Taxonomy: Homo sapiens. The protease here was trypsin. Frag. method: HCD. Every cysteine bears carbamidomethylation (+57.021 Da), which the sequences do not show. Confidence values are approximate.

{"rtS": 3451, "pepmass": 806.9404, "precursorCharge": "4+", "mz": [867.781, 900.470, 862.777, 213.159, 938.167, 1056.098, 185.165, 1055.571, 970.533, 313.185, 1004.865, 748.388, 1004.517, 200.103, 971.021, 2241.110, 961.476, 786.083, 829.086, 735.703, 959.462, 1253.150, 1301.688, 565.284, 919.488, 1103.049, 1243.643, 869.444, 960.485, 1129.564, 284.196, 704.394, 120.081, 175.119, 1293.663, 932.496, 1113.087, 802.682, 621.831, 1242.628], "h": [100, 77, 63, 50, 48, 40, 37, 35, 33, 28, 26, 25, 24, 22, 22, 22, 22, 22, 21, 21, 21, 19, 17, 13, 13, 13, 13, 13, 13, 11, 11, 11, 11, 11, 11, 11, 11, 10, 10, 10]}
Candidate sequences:
- VLAQLLTEMDGIEQLKDVTILAATNRPDR isolated at M+1 - fairly high
Elemental formula: C139H239N39O46S
Theoretical neutral mass: 3222.7282 Da
Source protein: ATPase family gene 2 protein homolog A (AFG2A, Q8NB90)
Taxon: Homo sapiens
Measured neutral mass: 3223.732 Da (M+1 peak)
Peak identities: y1 175.119, y8 900.470, y17 2+ 970.533, y19 2+ 1055.571, y20 2+ 1113.087, y21 3+ 786.083, y22 3+ 829.086, y23 2+ 1293.663, y23 3+ 862.777, y25 3+ 938.167, y27 3+ 1004.517, b2 213.159, b3 284.196, a2 185.165, int(AQ) 200.103, int(LAQ) 313.185